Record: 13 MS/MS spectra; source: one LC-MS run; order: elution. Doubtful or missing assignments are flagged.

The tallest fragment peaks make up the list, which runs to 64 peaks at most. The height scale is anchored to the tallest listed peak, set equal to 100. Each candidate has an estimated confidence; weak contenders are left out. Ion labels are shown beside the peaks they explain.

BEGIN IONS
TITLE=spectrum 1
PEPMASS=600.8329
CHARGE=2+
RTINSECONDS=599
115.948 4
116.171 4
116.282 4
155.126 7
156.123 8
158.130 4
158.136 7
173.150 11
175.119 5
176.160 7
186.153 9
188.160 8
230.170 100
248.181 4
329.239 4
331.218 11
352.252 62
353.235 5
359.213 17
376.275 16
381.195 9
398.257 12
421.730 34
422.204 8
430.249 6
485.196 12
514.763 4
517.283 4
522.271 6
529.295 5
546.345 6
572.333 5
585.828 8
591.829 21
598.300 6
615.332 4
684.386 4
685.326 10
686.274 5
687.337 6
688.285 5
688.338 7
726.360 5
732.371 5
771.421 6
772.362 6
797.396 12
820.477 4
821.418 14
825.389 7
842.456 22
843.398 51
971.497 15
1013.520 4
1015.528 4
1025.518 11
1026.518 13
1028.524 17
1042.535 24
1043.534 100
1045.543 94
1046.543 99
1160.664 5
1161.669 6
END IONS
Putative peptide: no peptide assigned

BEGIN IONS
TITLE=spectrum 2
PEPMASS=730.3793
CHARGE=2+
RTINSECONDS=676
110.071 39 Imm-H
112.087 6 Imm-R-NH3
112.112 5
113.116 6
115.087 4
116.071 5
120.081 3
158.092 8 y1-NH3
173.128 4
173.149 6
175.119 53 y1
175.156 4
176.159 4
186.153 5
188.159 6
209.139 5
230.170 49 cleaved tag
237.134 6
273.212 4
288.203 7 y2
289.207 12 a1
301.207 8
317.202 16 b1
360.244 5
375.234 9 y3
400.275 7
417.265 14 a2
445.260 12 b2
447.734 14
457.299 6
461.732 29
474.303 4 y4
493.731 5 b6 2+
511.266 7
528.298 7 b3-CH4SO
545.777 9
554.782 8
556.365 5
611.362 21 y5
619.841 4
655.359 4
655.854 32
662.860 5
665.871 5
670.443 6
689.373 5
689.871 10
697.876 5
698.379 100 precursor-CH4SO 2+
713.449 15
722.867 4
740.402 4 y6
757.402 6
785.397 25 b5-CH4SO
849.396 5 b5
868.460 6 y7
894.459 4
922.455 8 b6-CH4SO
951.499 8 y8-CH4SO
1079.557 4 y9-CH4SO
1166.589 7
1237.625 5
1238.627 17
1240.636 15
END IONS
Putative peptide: [TMT6plex]-SQM[Oxidation]QEHVSLR (99%)

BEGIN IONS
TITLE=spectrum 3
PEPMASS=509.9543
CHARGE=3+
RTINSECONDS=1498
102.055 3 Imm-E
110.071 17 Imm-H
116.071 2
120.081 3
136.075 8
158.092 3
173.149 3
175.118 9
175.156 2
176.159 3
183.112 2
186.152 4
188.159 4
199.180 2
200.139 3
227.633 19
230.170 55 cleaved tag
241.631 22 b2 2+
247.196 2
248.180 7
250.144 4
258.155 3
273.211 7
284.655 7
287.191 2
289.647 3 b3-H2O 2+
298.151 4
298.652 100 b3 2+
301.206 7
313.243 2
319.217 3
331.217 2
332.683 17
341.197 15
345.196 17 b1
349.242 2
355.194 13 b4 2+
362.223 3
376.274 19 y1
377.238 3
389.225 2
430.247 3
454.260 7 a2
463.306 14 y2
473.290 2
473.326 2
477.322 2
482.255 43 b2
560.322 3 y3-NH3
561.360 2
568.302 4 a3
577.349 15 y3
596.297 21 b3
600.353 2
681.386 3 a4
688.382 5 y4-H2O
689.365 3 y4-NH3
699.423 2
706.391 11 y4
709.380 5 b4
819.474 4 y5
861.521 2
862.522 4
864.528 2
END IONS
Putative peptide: [TMT6plex]-DHNLLENSK[TMT6plex] (99%)

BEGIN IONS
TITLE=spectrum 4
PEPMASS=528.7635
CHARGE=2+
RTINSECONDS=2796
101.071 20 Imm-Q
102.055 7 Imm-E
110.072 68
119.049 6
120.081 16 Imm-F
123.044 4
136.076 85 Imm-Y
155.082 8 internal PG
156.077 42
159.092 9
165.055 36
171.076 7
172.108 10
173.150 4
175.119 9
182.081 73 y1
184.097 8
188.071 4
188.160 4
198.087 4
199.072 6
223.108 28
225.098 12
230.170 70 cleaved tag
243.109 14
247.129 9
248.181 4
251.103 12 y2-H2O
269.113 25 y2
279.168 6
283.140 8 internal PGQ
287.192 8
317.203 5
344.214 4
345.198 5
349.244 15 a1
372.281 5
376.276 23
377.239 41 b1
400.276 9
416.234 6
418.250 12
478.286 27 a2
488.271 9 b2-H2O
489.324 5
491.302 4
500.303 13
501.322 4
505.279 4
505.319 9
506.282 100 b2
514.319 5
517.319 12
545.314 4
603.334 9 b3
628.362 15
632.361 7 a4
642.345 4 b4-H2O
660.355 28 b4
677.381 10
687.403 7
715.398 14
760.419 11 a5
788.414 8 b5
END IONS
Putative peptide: [TMT6plex]-FEPGQSY (98%)

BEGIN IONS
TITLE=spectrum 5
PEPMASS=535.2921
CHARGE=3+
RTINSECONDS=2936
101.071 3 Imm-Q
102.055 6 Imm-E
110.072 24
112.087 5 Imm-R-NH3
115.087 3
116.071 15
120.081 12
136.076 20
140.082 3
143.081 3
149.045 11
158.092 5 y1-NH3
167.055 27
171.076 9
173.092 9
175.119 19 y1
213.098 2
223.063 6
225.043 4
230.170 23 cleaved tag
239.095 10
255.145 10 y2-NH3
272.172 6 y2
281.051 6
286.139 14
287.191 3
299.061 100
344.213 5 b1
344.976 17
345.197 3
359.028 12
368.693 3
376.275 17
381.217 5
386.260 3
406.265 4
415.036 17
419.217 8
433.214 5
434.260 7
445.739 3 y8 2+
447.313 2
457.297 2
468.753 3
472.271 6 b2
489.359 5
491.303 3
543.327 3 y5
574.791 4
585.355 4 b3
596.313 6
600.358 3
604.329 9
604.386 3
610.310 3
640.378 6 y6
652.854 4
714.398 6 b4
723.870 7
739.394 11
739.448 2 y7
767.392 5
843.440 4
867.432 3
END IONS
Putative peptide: [TMT6plex]-NQLEEVPSALPR + a sodium ion in place of a proton (+21.982 Da) (site open) (40%)

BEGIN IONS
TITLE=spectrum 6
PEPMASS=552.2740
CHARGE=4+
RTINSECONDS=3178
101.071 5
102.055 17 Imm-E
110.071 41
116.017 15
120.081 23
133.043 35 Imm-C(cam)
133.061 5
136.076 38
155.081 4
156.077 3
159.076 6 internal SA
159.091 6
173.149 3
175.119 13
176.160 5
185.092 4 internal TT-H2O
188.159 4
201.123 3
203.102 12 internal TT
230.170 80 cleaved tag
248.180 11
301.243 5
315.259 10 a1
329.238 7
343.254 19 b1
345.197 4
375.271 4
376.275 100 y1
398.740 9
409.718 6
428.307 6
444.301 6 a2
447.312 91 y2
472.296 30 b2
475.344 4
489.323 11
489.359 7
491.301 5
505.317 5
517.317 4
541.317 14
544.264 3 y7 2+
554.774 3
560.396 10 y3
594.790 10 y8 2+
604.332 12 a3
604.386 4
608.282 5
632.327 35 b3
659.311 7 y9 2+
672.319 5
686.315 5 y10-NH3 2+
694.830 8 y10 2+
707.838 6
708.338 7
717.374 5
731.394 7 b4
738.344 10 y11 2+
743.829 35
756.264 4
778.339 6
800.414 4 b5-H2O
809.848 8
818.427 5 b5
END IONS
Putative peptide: [TMT6plex]-IEC[Carbamidomethyl]VSAETTEDC[Carbamidomethyl]IAK[TMT6plex] with a sodium ion in place of a proton (+21.982 Da); the site is not settled (90%)

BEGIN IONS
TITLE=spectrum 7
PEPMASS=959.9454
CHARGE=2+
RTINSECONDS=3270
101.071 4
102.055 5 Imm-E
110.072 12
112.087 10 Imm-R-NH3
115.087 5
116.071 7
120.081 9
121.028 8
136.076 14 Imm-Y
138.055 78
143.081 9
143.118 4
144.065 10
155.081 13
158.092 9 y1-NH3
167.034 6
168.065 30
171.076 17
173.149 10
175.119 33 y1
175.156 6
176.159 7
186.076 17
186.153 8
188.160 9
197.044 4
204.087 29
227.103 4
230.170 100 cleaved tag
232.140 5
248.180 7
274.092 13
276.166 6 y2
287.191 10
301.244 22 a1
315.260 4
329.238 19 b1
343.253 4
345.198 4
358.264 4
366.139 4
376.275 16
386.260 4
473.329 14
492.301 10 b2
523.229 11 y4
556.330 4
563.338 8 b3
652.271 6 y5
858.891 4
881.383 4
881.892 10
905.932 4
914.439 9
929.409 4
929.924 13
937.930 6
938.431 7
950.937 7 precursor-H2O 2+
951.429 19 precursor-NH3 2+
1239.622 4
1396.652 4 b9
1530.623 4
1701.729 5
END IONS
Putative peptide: [TMT6plex]-VYAYYNLEESC[Carbamidomethyl]TR and a sodium ion in place of a proton (+21.982 Da), position not fixed by the fragments (90%)

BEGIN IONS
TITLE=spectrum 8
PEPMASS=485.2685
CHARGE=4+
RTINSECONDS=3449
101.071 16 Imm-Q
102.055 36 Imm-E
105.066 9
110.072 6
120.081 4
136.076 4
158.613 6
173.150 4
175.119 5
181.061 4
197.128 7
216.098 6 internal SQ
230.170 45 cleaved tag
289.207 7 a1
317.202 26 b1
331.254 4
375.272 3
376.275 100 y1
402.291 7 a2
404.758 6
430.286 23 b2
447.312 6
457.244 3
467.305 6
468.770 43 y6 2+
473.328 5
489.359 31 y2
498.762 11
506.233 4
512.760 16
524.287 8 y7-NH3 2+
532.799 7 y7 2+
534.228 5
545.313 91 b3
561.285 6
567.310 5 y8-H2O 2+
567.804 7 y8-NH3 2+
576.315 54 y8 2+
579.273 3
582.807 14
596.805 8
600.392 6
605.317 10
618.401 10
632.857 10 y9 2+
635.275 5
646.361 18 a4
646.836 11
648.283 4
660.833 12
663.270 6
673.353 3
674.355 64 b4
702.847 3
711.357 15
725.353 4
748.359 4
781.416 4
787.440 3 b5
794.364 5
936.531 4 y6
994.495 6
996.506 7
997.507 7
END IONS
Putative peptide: [TMT6plex]-SLDEISQPAQELK[TMT6plex] plus a sodium ion in place of a proton (+21.982 Da), site not determined (90%)

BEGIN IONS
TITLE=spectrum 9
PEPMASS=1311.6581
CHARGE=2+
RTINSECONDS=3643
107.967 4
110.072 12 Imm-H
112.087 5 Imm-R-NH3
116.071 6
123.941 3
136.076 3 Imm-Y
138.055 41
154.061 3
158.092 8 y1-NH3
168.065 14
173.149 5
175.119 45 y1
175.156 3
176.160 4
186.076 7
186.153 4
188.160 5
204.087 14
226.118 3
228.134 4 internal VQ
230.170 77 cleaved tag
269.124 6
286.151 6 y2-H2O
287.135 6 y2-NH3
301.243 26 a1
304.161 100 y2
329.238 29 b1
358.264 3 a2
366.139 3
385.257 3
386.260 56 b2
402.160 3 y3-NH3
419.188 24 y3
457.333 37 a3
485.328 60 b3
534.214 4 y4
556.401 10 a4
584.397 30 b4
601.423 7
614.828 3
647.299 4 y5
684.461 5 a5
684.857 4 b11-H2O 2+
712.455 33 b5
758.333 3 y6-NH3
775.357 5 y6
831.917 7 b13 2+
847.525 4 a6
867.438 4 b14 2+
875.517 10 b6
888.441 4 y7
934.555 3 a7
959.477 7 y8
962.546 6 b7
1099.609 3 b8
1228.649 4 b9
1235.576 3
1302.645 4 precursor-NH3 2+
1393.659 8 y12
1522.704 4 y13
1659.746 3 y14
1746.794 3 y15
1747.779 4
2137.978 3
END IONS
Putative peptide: [TMT6plex]-VGVVQYSHEGTFEAIQLDDER at M+1 (99%)

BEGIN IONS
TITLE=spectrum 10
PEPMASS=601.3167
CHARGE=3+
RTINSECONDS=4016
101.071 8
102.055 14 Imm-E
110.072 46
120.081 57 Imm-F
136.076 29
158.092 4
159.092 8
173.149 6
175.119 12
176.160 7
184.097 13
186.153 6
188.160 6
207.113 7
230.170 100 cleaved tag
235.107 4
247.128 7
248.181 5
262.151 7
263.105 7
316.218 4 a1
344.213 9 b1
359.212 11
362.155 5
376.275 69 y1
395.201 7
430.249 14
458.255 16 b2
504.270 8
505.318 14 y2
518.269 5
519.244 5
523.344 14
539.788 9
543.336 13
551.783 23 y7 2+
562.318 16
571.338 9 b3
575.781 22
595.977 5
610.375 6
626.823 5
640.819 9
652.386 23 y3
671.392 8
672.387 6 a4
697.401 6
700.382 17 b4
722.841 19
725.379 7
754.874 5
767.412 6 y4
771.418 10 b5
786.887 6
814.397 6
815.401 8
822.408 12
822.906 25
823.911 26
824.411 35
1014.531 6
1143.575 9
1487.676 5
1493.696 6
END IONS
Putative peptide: [TMT6plex]-NNLEALEDFEK[TMT6plex], carrying a sodium ion in place of a proton (+21.982 Da) at an undetermined site (90%)

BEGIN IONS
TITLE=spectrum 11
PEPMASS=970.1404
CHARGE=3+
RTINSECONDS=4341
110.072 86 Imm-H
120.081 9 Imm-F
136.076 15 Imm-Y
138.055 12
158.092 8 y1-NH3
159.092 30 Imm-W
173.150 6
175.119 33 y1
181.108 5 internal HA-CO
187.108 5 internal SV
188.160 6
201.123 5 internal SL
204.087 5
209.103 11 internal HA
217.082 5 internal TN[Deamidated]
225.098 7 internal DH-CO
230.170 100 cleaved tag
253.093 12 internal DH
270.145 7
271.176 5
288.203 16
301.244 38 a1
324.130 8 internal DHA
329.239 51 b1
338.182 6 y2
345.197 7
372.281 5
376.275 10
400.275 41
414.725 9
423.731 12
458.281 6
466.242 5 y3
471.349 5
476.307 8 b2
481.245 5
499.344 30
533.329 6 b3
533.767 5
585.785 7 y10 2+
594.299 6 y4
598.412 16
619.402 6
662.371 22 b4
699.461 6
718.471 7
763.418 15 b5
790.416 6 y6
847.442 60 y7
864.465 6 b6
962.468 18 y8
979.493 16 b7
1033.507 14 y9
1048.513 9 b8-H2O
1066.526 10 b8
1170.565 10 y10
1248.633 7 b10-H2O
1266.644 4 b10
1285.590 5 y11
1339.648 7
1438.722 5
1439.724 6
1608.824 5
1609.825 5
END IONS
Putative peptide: [TMT6plex]-VFGETTN[Deamidated]SLSVAWDHADGPVQQYR at M+1 (90%)

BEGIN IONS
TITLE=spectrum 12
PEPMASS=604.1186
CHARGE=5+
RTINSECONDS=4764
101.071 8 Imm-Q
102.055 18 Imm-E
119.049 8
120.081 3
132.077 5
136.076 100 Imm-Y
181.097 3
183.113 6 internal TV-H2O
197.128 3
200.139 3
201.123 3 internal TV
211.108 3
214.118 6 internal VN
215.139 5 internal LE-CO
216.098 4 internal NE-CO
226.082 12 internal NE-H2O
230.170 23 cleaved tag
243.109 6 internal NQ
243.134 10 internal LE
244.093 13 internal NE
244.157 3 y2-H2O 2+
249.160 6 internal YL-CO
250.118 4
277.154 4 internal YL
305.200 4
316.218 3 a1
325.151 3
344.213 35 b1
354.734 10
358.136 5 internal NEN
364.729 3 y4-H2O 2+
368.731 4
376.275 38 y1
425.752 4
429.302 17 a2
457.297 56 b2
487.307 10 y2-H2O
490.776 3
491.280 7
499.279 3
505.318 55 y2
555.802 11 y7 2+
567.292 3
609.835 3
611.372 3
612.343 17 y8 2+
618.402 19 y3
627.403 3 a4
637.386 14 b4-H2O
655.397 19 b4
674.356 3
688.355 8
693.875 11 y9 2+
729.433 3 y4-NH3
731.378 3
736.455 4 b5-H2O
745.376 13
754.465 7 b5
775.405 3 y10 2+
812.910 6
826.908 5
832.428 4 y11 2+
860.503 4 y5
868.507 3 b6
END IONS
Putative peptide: [TMT6plex]-NIPTVNENLENYYLEVNQLEK[TMT6plex], carrying a sodium ion in place of a proton (+21.982 Da) at an undetermined site (90%)

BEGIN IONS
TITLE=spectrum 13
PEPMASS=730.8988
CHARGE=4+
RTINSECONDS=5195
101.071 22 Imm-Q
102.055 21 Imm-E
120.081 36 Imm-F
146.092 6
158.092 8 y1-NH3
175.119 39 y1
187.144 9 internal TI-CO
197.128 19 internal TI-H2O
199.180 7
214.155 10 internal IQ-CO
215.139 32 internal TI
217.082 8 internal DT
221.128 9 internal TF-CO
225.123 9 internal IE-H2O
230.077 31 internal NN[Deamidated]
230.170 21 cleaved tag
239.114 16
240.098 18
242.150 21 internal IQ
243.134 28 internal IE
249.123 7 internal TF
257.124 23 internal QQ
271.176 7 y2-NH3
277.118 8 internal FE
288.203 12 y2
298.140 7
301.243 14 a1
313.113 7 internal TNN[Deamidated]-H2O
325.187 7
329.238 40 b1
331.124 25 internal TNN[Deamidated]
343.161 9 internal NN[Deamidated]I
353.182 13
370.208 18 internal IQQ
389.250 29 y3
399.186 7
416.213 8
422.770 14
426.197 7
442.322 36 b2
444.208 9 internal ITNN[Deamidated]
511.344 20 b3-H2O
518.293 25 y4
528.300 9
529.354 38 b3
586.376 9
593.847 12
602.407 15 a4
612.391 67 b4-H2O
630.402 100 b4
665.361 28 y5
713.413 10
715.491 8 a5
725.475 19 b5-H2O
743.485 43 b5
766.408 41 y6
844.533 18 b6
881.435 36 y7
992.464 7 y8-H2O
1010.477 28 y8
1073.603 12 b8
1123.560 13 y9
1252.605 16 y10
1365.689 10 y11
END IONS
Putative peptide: [TMT6plex]-VISTITNN[Deamidated]IQQIIEIEDTFETLR (60%); else [TMT6plex]-VISTITN[Deamidated]NIQQIIEIEDTFETLR (40%)

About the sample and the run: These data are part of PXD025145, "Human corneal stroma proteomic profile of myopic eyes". The sample was sourced from Homo sapiens. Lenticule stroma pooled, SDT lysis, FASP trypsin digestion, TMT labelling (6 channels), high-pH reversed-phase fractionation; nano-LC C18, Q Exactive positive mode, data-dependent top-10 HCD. Sample details: run type: fraction series; material: corneal stroma tissue (surgical lenticule); clinical group: myopia; tmt channels: low myopia (3 pools) and high myopia (3 pools); fraction: fraction 5. Cleavage enzyme: trypsin. These are HCD spectra acquired on Q Exactive.